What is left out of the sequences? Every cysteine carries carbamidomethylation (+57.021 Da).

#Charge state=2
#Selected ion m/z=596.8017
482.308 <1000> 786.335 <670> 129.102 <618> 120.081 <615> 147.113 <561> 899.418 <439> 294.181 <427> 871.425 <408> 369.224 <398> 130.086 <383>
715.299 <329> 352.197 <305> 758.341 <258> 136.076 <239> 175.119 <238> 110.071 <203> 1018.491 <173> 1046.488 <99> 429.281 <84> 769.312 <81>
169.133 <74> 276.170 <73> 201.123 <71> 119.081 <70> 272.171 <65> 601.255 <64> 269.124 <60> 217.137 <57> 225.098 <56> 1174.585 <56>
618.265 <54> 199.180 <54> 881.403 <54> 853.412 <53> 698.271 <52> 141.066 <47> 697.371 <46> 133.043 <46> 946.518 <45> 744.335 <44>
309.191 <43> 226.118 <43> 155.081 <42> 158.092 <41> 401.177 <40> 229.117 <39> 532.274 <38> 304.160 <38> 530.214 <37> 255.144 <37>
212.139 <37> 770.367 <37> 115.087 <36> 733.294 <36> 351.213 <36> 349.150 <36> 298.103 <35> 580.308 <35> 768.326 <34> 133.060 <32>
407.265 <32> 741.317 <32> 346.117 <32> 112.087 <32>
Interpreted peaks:
- y1, 147.113
- y2, 294.181
- y3, 407.265
- y9++, 532.274
- b3, 401.177
- b4, 530.214
- b5, 601.255
- b6, 715.299
- b7, 786.335
- b8, 899.418
- b9, 1046.488
- y1-H2O, 129.102
- y1-NH3, 130.086
- y2-H2O, 276.170
- b2-NH3, 269.124
- b6-NH3, 698.271
- b6-H2O++, 349.150
- b7-H2O, 768.326
- b7-NH3, 769.312
- b8-H2O, 881.403
- a7, 758.341
- a8, 871.425
- a9, 1018.491
- R-NH3 immonium, 112.087
- F immonium, 120.081
Top candidate: ERDEANALFK
ID confidence: 99%
Precursor mass error: +0.4 ppm
Backbone bonds with an ion: 8 of 9
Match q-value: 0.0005
Stretches of unproven order: R2-D3

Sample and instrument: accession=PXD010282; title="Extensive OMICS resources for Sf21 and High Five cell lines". The study's record names Spodoptera frugiperda and Trichoplusia ni. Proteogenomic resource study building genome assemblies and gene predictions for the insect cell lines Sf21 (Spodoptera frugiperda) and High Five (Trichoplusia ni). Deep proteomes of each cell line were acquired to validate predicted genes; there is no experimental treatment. The sample: strain: Sf21; material: cells; extract: tryptic peptides, high pH reversed-phase prefractionated; method: MaxQuant Andromeda peak list, HCD FTMS. Peptides were generated by digestion with trypsin. Note that fragments of known charge are reported as if singly charged.